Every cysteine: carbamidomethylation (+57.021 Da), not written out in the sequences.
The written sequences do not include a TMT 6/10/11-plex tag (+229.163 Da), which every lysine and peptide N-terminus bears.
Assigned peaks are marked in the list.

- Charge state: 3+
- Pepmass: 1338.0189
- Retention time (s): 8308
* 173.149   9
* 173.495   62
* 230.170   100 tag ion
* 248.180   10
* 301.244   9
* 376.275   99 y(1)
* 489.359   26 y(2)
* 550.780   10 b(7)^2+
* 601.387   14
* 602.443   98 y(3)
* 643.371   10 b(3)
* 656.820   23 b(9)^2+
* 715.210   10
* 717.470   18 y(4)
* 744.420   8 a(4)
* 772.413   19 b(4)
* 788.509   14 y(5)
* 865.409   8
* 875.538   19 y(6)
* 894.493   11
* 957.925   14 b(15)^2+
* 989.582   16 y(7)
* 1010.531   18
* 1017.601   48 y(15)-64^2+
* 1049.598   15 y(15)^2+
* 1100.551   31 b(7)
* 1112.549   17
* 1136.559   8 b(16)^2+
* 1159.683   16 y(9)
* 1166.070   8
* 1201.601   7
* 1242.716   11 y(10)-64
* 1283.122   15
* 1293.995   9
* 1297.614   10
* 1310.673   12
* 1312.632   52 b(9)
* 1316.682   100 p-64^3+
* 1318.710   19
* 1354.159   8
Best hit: QREEQAEPDGTEEADKSAYLM(ox)GLNSADLLK 90%
Modified residues: oxidation on M21
Error: -0.1 ppm
Explained intensity: 75%
Bonds covered: 14 of 29
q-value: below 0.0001
Precursor neutral mass: 4011.035 Da
Stretches of unproven order: Q1-E3, Q5-E7, P8-D9, G10-D15, S17-M21, G22-L23

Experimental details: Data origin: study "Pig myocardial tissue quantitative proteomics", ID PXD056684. The sample under study is from Sus scrofa domesticus. Sample conditions: strain: Large White; material: myocardial tissue. The protease used was trypsin. Spectra from Orbitrap Fusion, fragmentation method HCD.